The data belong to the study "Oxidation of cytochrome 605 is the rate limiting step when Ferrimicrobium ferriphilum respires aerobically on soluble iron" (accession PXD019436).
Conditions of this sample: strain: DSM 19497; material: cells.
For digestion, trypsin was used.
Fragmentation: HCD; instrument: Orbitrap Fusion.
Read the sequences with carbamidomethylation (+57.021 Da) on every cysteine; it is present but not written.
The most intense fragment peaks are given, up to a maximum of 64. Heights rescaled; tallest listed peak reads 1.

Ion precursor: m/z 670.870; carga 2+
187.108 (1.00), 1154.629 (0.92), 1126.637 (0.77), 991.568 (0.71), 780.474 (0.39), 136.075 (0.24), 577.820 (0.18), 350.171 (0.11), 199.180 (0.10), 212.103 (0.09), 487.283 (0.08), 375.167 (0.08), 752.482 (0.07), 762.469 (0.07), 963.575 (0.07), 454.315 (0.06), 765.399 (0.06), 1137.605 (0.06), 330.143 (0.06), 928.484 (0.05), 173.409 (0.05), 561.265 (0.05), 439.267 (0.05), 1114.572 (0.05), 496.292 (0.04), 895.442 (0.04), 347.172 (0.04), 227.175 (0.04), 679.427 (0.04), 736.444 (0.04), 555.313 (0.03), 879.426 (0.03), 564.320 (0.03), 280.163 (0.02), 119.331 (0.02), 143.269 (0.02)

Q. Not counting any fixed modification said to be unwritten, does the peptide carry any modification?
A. No, none.

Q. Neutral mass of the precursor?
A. 1339.725 Da [(m/z − 1.00728) × 2].

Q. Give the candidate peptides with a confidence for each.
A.
#1 LIARPAGTPNYPA	99%

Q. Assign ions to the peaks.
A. y2 at 187.11, b11 at 1154.63, a11 at 1126.64, b10 at 991.57, b8 at 780.47, immonium Y at 136.08, b11++ at 577.82, y3 at 350.17, a2 at 199.18, internal PN at 212.10, b10-H2O++ at 487.28, internal PNY at 375.17, a8 at 752.48, b8-H2O at 762.47, a10 at 963.58, b4 at 454.32, b11-NH3 at 1137.61, y5 at 561.27, b9++ at 439.27, y11 at 1114.57, b10++ at 496.29, b2 at 227.18, b7 at 679.43